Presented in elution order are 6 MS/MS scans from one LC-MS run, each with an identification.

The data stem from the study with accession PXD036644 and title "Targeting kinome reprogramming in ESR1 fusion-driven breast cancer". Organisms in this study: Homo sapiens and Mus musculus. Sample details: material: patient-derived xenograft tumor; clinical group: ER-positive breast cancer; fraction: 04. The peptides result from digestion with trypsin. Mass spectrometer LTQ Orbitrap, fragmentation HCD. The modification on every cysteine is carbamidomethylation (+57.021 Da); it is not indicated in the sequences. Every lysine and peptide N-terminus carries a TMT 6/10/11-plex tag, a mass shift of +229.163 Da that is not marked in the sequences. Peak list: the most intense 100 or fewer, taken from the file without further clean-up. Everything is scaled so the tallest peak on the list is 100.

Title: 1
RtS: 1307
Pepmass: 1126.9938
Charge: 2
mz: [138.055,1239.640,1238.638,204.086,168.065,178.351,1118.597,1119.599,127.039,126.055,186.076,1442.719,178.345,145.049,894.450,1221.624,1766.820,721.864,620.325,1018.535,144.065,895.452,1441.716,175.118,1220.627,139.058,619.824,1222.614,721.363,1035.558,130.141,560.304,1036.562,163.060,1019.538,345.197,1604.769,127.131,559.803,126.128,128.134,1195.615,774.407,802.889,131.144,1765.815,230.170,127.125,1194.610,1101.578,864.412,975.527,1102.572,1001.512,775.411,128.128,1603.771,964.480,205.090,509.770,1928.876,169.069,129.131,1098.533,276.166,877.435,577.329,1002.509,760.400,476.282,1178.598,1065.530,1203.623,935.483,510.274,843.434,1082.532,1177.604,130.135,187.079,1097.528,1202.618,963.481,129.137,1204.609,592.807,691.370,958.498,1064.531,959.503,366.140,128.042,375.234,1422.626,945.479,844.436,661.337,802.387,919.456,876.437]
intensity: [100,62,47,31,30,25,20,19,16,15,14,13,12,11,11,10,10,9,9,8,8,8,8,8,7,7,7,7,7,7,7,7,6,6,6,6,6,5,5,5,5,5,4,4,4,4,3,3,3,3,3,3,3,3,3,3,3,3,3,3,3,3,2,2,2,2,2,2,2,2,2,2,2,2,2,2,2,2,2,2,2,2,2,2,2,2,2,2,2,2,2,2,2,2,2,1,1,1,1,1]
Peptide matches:
- DN[Glycan:HexNAc2Hex5]TTVTR isolated at M+1	90%
Modifications: an N-glycan of composition HexNAc2Hex5 on N2
Chemical formula: C85[13C]4H151N14[15N]O51
Calculated mass: 2250.9788 Da
Residues the ladder does not order: none
Annotation: reporter 126.128, reporter 127.125, reporter 127.131, reporter 128.128, reporter 128.134, reporter 129.131, reporter 129.137, reporter 130.135, reporter 130.141, reporter 131.144, HexNAc fragment oxonium 138.055, HexNAc fragment oxonium iso1 139.058, HexNAc fragment oxonium 144.065, HexNAc-2H2O oxonium 168.065, HexNAc-2H2O oxonium iso1 169.069, y1 175.118, HexNAc-H2O oxonium 186.076, HexNAc-H2O oxonium iso1 187.079, HexNAc oxonium 204.086, HexNAc oxonium iso1 205.090, tag ion 230.170, y2 276.166, b1 345.197, HexHexNAc oxonium 366.140, y3 375.234, y4 476.282, y5-NH3 560.304, y5 577.329, Y1++ 619.824, Y1++ iso1 620.325, b4 661.337, y6 691.370, Y2++ 721.363, Y2++ iso1 721.864, b5 760.400, Y3++ 802.387, Y3++ iso1 802.889, b6-H2O 843.434, b6-H2O iso1 844.436, Y0 1035.558, Y0 iso1 1036.562, Y1 1238.638, Y1 iso1 1239.640, Y2 1441.716, Y2 iso1 1442.719, Y3 1603.771, Y3 iso1 1604.769, Y4 1765.815, Y4 iso1 1766.820

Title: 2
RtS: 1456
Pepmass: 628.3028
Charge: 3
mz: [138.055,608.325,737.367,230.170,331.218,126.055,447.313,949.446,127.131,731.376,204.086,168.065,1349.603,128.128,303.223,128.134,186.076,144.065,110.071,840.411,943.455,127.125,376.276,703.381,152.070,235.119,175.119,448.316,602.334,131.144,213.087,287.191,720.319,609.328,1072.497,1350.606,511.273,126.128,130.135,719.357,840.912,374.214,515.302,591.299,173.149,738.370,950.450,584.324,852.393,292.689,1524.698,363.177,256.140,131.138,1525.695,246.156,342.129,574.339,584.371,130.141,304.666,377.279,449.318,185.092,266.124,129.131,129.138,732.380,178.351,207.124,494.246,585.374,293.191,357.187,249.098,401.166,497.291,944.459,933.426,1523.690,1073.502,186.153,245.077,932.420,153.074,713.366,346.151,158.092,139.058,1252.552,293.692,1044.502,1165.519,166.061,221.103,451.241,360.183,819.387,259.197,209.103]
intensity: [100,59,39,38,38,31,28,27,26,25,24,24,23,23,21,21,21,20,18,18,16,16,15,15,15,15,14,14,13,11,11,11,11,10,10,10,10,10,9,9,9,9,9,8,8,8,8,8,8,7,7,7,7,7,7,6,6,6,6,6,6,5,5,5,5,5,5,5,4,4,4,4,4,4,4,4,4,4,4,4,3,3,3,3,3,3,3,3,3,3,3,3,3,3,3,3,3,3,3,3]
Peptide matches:
- TPSSEPDEPHQAR, carrying O-linked sugar of composition HexNAc1 (+203.079 Da) at an undetermined site	90%
Annotation: Imm-H 110.071, reporter 126.128, reporter 127.125, reporter 127.131, reporter 128.128, reporter 128.134, reporter 129.131, reporter 129.138, reporter 130.135, reporter 130.141, reporter 131.138, reporter 131.144, HexNAc fragment oxonium 138.055, HexNAc fragment oxonium iso1 139.058, HexNAc fragment oxonium 144.065, y1-NH3 158.092, HexNAc-2H2O oxonium 168.065, y1 175.119, internal PS 185.092, HexNAc-H2O oxonium 186.076, HexNAc oxonium 204.086, internal PH-CO 207.124, internal PD 213.087, tag ion 230.170, internal PH 235.119, internal DE 245.077, y2 246.156, y4++ 256.140, internal HQ 266.124, a1 303.223, y5++ 304.666, b1 331.218, internal EPD 342.129, y3-NH3 357.187, y6-H2O++ 360.183, internal PHQ 363.177, y3 374.214, internal PSSE 401.166, y4-NH3 494.246, b3-H2O 497.291, y4 511.273, b3 515.302, a4 574.339, b4-H2O 584.324, y5-NH3 591.299, b4 602.334, y5 608.325, y5 iso1 609.328, a5 703.381, b5-H2O 713.366, y6-H2O 719.357, b5 731.376, b5 iso1 732.380, y6 737.367, y6 iso1 738.370, Y0++ 840.411, Y0++ iso1 840.912, y7 852.393, y8-NH3 932.420, y8-NH3 iso1 933.426, b7 943.455, b7 iso1 944.459, y8 949.446, y8 iso1 950.450, a8 1044.502, b8 1072.497, b8 iso1 1073.502, y10 1165.519, y11 1252.552, y12 1349.603, y12 iso1 1350.606

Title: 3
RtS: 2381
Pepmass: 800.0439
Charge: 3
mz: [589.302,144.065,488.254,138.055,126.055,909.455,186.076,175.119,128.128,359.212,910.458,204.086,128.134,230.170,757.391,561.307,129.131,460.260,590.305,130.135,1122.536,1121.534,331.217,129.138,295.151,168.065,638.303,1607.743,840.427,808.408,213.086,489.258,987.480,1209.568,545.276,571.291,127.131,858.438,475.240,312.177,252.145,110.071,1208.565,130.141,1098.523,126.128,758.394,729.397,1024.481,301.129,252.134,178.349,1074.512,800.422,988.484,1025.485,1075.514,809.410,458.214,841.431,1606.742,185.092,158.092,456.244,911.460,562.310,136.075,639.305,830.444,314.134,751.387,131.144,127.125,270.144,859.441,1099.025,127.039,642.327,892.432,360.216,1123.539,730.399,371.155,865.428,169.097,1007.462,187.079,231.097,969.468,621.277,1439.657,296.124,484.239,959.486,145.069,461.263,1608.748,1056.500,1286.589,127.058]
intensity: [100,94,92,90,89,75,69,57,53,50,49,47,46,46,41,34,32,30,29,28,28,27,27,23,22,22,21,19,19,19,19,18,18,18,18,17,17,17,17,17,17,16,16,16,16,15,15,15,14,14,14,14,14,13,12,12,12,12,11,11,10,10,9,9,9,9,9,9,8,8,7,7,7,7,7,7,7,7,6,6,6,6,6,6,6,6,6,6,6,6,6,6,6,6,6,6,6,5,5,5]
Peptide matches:
- EETPATESPDTGLYYHR with O-linked sugar of composition HexNAc1 (+203.079 Da) (unlocalised)	90%
Annotation: Imm-H 110.071, reporter 126.128, reporter 127.125, reporter 127.131, reporter 128.128, reporter 128.134, reporter 129.131, reporter 129.138, reporter 130.135, reporter 130.141, reporter 131.144, Imm-Y 136.075, HexNAc fragment oxonium 138.055, HexNAc fragment oxonium 144.065, HexNAc fragment oxonium iso1 145.069, y1-NH3 158.092, HexNAc-2H2O oxonium 168.065, internal PA 169.097, y1 175.119, internal SP 185.092, HexNAc-H2O oxonium 186.076, HexNAc-H2O oxonium iso1 187.079, HexNAc oxonium 204.086, internal PD 213.086, tag ion 230.170, internal ET 231.097, internal TPA-H2O 252.134, internal TPA 270.144, y2-NH3 295.151, internal ESP-H2O 296.124, internal YH 301.129, y2 312.177, internal ESP 314.134, a1 331.217, b1 359.212, b1 iso1 360.216, internal PDTG 371.155, y3-NH3 458.214, a2 460.260, a2 iso1 461.263, y3 475.240, internal PDTGL 484.239, b2 488.254, b2 iso1 489.258, a3 561.307, a3 iso1 562.310, b3-H2O 571.291, b3 589.302, b3 iso1 590.305, y4-NH3 621.277, y4 638.303, y4 iso1 639.305, a5 729.397, a5 iso1 730.399, y5 751.387, b5 757.391, b5 iso1 758.394, y6 808.408, y6 iso1 809.410, a6 830.444, b6-H2O 840.427, b6-H2O iso1 841.431, b6 858.438, b6 iso1 859.441, y7-NH3 892.432, y7 909.455, y7 iso1 910.458, y7 iso2 911.460, a7 959.486, b7-H2O 969.468, b7 987.480, b7 iso1 988.484, y8-NH3 1007.462, y8 1024.481, y8 iso1 1025.485, b8-H2O 1056.500, b8 1074.512, b8 iso1 1075.514, y9 1121.534, y9 iso1 1122.536, y9 iso2 1123.539, y10 1208.565, y10 iso1 1209.568, b10 1286.589, y14 1606.742

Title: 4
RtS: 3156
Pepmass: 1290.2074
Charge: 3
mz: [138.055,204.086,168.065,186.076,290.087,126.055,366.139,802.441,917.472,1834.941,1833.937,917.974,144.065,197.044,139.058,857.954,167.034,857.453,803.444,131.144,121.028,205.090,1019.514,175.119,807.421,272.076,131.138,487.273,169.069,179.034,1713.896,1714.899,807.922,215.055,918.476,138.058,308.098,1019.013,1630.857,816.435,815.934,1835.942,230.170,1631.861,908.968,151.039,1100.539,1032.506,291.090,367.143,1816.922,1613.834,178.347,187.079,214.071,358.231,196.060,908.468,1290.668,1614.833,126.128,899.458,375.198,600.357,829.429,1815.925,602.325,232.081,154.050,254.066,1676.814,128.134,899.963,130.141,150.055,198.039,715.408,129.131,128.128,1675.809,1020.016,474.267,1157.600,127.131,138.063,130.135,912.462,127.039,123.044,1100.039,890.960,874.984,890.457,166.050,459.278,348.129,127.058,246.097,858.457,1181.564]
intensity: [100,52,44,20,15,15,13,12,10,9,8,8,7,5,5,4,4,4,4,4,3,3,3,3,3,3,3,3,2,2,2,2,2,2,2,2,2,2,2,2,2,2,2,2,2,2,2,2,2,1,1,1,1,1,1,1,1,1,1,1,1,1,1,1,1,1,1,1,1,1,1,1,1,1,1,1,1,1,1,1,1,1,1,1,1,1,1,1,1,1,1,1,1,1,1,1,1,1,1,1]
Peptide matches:
- QELN[Glycan:HexNAc4Hex5NeuGc2]DSLQVAER isolated at M+1	90%
Modifications: an N-glycan of composition HexNAc4Hex5NeuGc2 on N4
Chemical formula: C149[13C]4H252N25[15N]O88
Calculated mass: 3866.6148 Da
Residues the ladder does not order: S6-V9, A10-E11
Annotation: reporter 126.128, reporter 127.131, reporter 128.128, reporter 128.134, reporter 129.131, reporter 130.135, reporter 130.141, reporter 131.138, reporter 131.144, HexNAc fragment oxonium 138.055, HexNAc fragment oxonium iso1 139.058, HexNAc fragment oxonium 144.065, HexNAc-2H2O oxonium 168.065, HexNAc-2H2O oxonium iso1 169.069, y1 175.119, HexNAc-H2O oxonium 186.076, HexNAc-H2O oxonium iso1 187.079, HexNAc oxonium 204.086, HexNAc oxonium iso1 205.090, tag ion 230.170, NeuGc-H2O oxonium 290.087, NeuGc-H2O oxonium iso1 291.090, NeuGc oxonium 308.098, b1 358.231, HexHexNAc oxonium 366.139, HexHexNAc oxonium iso1 367.143, y3 375.198, b2 487.273, b3 600.357, y7 802.441, y7 iso1 803.444, Y0++ 815.934, Y0++ iso1 816.435, b5 829.429, y8-H2O 899.458, y8 917.472, y8 iso1 918.476, Y2++ 1019.013, Y2++ iso1 1019.514, Y2++ iso2 1020.016, Y0 1630.857, Y0 iso1 1631.861, Y1 1833.937, Y1 iso1 1834.941, Y1 iso2 1835.942

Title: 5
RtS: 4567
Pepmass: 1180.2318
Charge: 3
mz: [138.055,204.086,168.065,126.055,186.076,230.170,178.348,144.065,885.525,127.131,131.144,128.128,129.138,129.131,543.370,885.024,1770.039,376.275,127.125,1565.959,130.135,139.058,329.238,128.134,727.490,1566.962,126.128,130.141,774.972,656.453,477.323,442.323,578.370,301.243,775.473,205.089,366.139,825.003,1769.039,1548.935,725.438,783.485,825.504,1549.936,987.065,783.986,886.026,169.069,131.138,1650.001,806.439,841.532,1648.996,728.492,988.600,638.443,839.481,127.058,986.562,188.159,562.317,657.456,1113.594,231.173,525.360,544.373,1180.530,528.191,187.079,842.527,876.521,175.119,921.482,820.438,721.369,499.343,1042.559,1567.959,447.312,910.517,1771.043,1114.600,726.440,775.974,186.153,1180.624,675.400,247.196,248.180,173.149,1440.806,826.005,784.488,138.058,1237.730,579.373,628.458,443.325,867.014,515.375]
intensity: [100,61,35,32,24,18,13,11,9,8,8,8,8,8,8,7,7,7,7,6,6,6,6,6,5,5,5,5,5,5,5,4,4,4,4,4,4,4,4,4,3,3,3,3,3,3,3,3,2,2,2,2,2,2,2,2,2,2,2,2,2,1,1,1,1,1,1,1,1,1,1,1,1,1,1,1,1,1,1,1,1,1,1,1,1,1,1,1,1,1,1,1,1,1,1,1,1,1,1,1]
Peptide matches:
- VLTLANFTTK with an N-glycan of about 1972 Da, composition not settled, taking the precursor as the M+1 isotope peak	90%
Annotation: reporter 126.128, reporter 127.125, reporter 127.131, reporter 128.128, reporter 128.134, reporter 129.131, reporter 129.138, reporter 130.135, reporter 130.141, reporter 131.138, reporter 131.144, HexNAc fragment oxonium 138.055, HexNAc fragment oxonium iso1 139.058, HexNAc fragment oxonium 144.065, HexNAc-2H2O oxonium 168.065, HexNAc-2H2O oxonium iso1 169.069, HexNAc-H2O oxonium 186.076, HexNAc-H2O oxonium iso1 187.079, HexNAc oxonium 204.086, HexNAc oxonium iso1 205.089, tag ion 230.170, tag ion iso1 231.173, a1 301.243, b1 329.238, HexHexNAc oxonium 366.139, y1 376.275, b2 442.323, b2 iso1 443.325, y2 477.323, b3-H2O 525.360, Hex2HexNAc oxonium 528.191, b3 543.370, b3 iso1 544.373, y3 578.370, y3 iso1 579.373, a4 628.458, b4-H2O 638.443, b4 656.453, b4 iso1 657.456, y4 725.438, y4 iso1 726.440, b5 727.490, b5 iso1 728.492, Y0++ 783.485, Y0++ iso1 783.986, Y0++ iso2 784.488, y5 839.481, b6 841.532, Y1++ 885.024, Y1++ iso1 885.525, Y1++ iso2 886.026, y6 910.517, Y2++ 986.562, Y2++ iso1 987.065, b7 988.600, Y0 1565.959, Y0 iso1 1566.962, Y0 iso2 1567.959, Y1 1769.039, Y1 iso1 1770.039, Y1 iso2 1771.043

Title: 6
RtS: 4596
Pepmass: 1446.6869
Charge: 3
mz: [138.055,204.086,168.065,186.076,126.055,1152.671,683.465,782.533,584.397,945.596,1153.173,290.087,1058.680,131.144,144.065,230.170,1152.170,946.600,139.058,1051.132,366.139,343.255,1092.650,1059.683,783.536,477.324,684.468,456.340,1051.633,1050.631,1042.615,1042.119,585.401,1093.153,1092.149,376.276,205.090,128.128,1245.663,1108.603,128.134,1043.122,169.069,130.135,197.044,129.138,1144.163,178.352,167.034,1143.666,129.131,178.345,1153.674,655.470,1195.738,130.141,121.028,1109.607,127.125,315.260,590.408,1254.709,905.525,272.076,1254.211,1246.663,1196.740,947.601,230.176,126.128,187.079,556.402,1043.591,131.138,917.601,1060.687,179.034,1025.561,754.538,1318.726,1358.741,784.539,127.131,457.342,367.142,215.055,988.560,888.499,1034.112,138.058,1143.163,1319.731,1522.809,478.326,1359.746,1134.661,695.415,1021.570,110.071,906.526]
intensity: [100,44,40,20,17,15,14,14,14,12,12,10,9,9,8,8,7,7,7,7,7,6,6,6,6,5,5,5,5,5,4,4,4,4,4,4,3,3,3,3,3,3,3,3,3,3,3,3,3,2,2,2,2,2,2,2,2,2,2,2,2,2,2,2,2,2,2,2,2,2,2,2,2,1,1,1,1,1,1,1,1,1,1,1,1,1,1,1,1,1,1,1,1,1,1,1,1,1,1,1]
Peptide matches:
- LLQVVYLHSNN[Glycan:HexNAc4Hex5NeuGc2]ITK isolated at M+1	90%
Modifications: an N-glycan of composition HexNAc4Hex5NeuGc2 on N11
Chemical formula: C175[13C]8H300N28[15N]2O88
Calculated mass: 4336.0131 Da
Residues the ladder does not order: S9-N11
Annotation: Imm-H 110.071, reporter 126.128, reporter 127.125, reporter 127.131, reporter 128.128, reporter 128.134, reporter 129.131, reporter 129.138, reporter 130.135, reporter 130.141, reporter 131.138, reporter 131.144, HexNAc fragment oxonium 138.055, HexNAc fragment oxonium iso1 139.058, HexNAc fragment oxonium 144.065, HexNAc-2H2O oxonium 168.065, HexNAc-2H2O oxonium iso1 169.069, HexNAc-H2O oxonium 186.076, HexNAc-H2O oxonium iso1 187.079, HexNAc oxonium 204.086, HexNAc oxonium iso1 205.090, tag ion 230.170, NeuGc-H2O oxonium 290.087, a1 315.260, b1 343.255, HexHexNAc oxonium 366.139, HexHexNAc oxonium iso1 367.142, y1 376.276, b2 456.340, b2 iso1 457.342, y2 477.324, y2 iso1 478.326, a3 556.402, b3 584.397, b3 iso1 585.401, y3 590.408, a4 655.470, b4 683.465, b4 iso1 684.468, a5 754.538, b5 782.533, b5 iso1 783.536, b5 iso2 784.539, y6-NH3 888.499, y6 905.525, y6 iso1 906.526, a6 917.601, b6 945.596, b6 iso1 946.600, b6 iso2 947.601, y7-NH3 1025.561, Y0++ 1050.631, Y0++ iso1 1051.132, Y0++ iso2 1051.633, b7 1058.680, b7 iso1 1059.683, b7 iso2 1060.687, Y1++ 1152.170, Y1++ iso1 1152.671, Y1++ iso2 1153.173, Y1++ iso3 1153.674, b8 1195.738, b8 iso1 1196.740, y9 1318.726, y9 iso1 1319.731